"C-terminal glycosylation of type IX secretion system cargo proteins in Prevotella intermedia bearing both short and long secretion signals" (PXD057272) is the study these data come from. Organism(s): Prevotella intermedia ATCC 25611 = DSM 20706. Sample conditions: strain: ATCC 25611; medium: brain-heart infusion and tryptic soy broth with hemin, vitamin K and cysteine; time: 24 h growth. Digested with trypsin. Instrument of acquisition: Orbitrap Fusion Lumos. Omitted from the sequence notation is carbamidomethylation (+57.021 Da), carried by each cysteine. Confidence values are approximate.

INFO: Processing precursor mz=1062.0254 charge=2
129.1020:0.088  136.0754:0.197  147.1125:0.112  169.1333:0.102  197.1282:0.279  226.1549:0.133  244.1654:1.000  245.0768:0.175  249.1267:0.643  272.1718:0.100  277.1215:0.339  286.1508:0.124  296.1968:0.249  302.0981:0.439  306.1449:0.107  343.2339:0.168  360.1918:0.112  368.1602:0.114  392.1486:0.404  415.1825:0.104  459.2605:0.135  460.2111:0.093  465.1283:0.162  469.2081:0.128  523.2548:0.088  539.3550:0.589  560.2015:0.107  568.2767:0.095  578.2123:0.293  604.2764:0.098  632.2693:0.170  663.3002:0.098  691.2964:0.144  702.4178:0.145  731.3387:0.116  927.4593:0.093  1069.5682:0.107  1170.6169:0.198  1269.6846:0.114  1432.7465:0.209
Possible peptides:
1. M[+31.9898]LDEGIYVTGFYYPVVPK 0.85
Modified residues: dioxidation on M1
Elemental formula: C101H147N19O29S
Calculated mass: 2122.0333 Da
Share of listed intensity explained: 87%
Bonds covered: 12 of 17
Protein match: 2-amino-3-ketobutyrate coenzyme A ligase (kbl, A0A2G9II59)
Position in protein: 342-359
Neutral mass: 2122.036 Da
Assignments: 129.10 y1-H2O; 136.08 immonium Y; 147.11 y1; 169.13 int(PV-CO); 197.13 int(PV); 226.15 y2-H2O; 244.17 y2; 245.08 int(DE); 249.13 a2; 277.12 b2; 296.20 int(PVV); 302.10 int(DEG); 306.14 int(TGF); 343.23 y3; 360.19 int(YPV); 368.16 int(GFY); 392.15 b3; 415.18 int(LDEG); 459.26 int(YPVV); 469.21 int(TGFY); 523.25 int(YYPV); 539.36 y5; 560.20 b5-H2O; 578.21 b5; 663.30 a6; 691.30 b6; 702.42 y6; 1069.57 y9; 1170.62 y10; 1269.68 y11; 1432.75 y12